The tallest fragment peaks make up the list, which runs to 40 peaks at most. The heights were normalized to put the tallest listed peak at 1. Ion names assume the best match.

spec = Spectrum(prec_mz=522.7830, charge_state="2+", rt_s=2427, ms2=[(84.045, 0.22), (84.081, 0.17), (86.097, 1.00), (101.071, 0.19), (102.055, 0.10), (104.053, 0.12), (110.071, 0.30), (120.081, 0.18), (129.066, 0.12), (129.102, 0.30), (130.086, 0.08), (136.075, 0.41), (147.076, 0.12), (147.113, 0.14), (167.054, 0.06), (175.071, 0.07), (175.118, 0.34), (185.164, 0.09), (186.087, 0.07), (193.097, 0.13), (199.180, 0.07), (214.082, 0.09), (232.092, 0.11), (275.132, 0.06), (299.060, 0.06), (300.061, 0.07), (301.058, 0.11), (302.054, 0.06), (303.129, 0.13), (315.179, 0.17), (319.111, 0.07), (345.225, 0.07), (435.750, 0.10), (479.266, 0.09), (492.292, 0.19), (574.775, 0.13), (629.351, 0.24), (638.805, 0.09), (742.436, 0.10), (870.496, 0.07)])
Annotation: 175.118 y1, 742.436 y6, 870.496 y8, 435.750 y8++, 479.266 y9++, 175.071 b2, 303.129 b4, 147.076 a2, 84.081 imm. K-NH3
Best candidate: SSAGPKRDAR
Reliability: 0.90
Also possible: none
Modified residues: none
Monoisotopic mass: 1043.5472 Da
Precursor error: +4.1 ppm
Intensity explained: 19%
Bond coverage: 4 of 9
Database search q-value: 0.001
Protein's organism: Homo sapiens
Residues whose order the peaks leave open: A3-G4, P5-A9

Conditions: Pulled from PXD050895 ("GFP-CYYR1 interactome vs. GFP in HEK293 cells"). Taxonomy: Homo sapiens. Conditions of this sample: strain: HEK293; material: cell lysate; extract: GFP-Trap affinity pull-down. The digest was prepared with trypsin. The mass spectrometer used was Q Exactive HF-X, with HCD as the fragmentation method.